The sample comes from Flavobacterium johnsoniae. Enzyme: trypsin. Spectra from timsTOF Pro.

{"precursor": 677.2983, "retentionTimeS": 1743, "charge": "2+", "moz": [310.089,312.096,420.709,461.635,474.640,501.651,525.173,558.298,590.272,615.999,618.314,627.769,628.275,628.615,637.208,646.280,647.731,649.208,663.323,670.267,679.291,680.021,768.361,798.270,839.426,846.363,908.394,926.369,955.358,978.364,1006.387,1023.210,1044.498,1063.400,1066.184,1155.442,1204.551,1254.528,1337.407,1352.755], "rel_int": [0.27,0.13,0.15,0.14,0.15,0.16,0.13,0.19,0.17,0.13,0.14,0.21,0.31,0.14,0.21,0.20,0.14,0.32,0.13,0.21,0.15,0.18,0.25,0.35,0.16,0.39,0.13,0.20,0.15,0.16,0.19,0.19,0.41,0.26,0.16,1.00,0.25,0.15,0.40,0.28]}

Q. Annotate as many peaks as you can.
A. 310.089: y2, 798.270: y6, 926.369: y7, 1155.442: y9, 1254.528: y10, 627.769: y10++, 1044.498: b9, 1204.551: b10, 628.275: y10++ isotope

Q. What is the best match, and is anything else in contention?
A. VVNDKPDFEC[Carbamidomethyl]M, probability 99%